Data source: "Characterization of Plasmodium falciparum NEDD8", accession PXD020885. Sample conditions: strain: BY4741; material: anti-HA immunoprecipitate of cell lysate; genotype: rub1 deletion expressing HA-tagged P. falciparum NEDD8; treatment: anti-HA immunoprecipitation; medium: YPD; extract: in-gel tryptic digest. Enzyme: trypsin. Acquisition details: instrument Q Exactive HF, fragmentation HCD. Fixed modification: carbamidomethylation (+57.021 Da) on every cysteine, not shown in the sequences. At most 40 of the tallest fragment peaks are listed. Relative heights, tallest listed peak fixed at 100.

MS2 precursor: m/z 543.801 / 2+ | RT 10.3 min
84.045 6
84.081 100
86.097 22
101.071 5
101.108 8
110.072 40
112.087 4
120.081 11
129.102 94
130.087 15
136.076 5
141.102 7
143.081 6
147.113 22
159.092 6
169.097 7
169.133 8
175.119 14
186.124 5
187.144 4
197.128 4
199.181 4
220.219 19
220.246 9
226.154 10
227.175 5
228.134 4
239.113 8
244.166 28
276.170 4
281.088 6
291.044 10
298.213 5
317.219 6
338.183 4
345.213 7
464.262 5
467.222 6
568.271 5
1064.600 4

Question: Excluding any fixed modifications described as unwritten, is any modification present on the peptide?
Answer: No modification to report.

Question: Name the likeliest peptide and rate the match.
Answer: KFTEVHTPK (prob. 0.99)

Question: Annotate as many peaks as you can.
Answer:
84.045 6 immonium E-H2O
84.081 100 immonium K-NH3
86.097 22 none
101.071 5 none
101.108 8 a1+
110.072 40 immonium H
112.087 4 none
120.081 11 immonium F
129.102 94 y1-H2O+
130.087 15 y1-NH3+
136.076 5 none
141.102 7 none
143.081 6 none
147.113 22 y1+
159.092 6 none
169.097 7 none
169.133 8 none
175.119 14 none
186.124 5 none
187.144 4 none
197.128 4 none
199.181 4 none
220.219 19 none
220.246 9 none
226.154 10 y2-H2O+
227.175 5 none
228.134 4 none
239.113 8 none
244.166 28 y2+
276.170 4 b2+
281.088 6 none
291.044 10 none
298.213 5 none
317.219 6 none
338.183 4 int. VHT
345.213 7 y3+
464.262 5 y4-H2O+
467.222 6 int. TEVH
568.271 5 none
1064.600 4 none

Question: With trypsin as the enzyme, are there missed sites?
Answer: 1 in total, after K1.